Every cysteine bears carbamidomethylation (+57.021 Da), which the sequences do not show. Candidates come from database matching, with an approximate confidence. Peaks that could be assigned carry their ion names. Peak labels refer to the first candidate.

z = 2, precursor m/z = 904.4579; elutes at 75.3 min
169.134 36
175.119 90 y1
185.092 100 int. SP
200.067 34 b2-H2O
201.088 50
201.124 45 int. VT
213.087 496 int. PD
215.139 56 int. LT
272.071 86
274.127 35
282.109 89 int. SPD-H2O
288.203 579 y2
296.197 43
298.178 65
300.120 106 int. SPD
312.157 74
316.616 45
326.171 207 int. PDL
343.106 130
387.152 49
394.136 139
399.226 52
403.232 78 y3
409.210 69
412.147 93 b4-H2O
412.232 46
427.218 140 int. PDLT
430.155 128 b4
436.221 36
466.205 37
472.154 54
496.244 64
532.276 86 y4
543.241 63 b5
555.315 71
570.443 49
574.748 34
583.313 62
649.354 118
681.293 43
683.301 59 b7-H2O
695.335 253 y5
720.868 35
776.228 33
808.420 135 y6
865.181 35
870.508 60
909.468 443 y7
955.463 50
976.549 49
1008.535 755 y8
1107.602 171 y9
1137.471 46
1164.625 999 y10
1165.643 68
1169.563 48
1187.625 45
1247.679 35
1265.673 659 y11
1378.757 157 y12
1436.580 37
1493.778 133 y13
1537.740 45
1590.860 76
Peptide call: (carb)-SSPDLTGVVTIYEDLR
ID confidence: near certain, 99%
PTMs: carbamylation on the N-terminus
Formula: C78H126N20O29
Matched intensity: 74%
Taxon: Homo sapiens
Measured neutral mass: 1806.901 Da
Order not fixed by the main ion series: S1-P3

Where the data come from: Taxonomy: Homo sapiens. Sample details: clinical group: histologically normal; time: adult; material: monocytes; extract: basic reversed-phase peptide fractionation; method: basic reversed-phase fractionation, LTQ Orbitrap Elite; fraction: 12. Digest: trypsin. Precursors were fragmented using HCD.